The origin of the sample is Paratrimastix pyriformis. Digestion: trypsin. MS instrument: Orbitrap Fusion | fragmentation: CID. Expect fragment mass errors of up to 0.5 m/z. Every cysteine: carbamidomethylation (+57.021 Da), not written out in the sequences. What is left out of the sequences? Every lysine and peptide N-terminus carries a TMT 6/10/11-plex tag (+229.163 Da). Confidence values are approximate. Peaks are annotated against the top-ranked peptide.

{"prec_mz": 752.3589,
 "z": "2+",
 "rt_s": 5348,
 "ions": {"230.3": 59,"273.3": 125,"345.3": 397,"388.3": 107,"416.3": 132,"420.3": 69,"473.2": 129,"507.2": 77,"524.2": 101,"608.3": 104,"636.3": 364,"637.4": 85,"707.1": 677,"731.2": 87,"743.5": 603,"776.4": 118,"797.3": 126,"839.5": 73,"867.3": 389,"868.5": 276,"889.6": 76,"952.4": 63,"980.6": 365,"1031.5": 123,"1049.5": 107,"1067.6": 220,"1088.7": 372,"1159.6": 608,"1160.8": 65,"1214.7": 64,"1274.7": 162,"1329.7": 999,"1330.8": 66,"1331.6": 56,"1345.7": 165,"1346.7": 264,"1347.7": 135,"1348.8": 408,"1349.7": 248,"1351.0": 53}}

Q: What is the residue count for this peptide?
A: It contains 11 residues.

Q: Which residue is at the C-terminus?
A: R, arginine.

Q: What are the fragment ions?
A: 524.2 y4, 797.3 y6 +CI, 1031.5 y8 +YA, 1088.7 y9 +G, 1159.6 y10 +A, 345.3 b1 +D, 416.3 b2 +A, 473.2 b3 +G, 636.3 b4 +Y, 707.1 b5 +A, 867.3 b6 +C, 980.6 b7 +I, 1067.6 b8 +S, 1214.7 b9 +F, 1329.7 b10 +D, 273.3 y2-NH3, 420.3 y3-NH3, 1049.5 b8-H2O, 388.3 a2, 608.3 a4, 839.5 a6, 952.4 a7, 743.5 prec-H2O++, 1160.8 y10 M+1, 1330.8 b10 M+1

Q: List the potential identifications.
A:
#1 DAGYACISFDR, probability 0.99

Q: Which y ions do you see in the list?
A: y4, y6, y8, y9 and y10.

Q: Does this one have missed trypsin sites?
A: Missed cleavages: none.